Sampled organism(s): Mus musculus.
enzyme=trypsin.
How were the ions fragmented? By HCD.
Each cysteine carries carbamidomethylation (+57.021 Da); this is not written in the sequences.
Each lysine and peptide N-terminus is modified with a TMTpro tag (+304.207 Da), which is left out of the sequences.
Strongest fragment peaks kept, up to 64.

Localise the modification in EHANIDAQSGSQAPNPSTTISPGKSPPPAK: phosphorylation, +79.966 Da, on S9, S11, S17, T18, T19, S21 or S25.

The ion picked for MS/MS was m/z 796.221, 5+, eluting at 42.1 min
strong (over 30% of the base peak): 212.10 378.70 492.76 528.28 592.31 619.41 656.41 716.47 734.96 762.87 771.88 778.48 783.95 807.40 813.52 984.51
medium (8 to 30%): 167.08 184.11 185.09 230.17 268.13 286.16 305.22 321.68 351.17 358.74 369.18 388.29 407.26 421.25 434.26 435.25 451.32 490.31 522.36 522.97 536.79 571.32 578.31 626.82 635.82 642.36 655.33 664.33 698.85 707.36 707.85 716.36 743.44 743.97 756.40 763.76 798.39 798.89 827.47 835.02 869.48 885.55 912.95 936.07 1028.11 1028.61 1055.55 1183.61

The fragment evidence, y(9)+++ at 522.97 and y(9)++ at 783.95, agrees with S25 but not with S21. On the basis of y(9)+++ at 522.97, y(9)++ at 783.95 and y(10)++ at 827.47, the site that fits is S25, not T19. What is seen for y(9)+++ at 522.97, y(9)++ at 783.95 and y(10)++ at 827.47 fits S25 and does not fit T18. Localized to S25: EHANIDAQSGSQAPNPSTTISPGKS[Phospho]PPPAK.

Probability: 95%
Fragment assignments:
167.08,PS-H2O internal
184.11,PN-CO internal
185.09,PS internal
212.10,PN internal
286.16,b(2)++
305.22,intact tag
321.68,b(3)++
358.74,y(4)++
378.70,b(4)++
407.26,y(5)++
434.26,b(1)
435.25,b(5)++
451.32,y(1)
492.76,b(6)++
522.36,y(2)
522.97,y(9)+++
528.28,b(7)++
571.32,b(2)
592.31,b(8)++
619.41,y(3)
626.82,b(9)-H2O++
635.82,b(9)++
642.36,b(3)
655.33,b(10)-H2O++
664.33,b(10)++
698.85,b(11)-H2O++
707.85,b(11)++
716.47,y(4)
734.96,y(9)-H3PO4++
756.40,b(4)
762.87,b(12)-H2O++
771.88,b(12)++
778.48,y(10)-H3PO4++
783.95,y(9)++
798.39,b(13)-H2O++
798.89,b(13)-NH3++
807.40,b(13)++
813.52,y(5)
827.47,y(10)++
835.02,y(11)-H3PO4++
869.48,b(5)
885.55,y(12)-H3PO4++
912.95,b(15)++
936.07,y(13)-H3PO4++
984.51,b(6)
1028.11,y(15)-H3PO4++
1028.61,y(15)-H3PO4++ M+1
1055.55,b(7)
1183.61,b(8)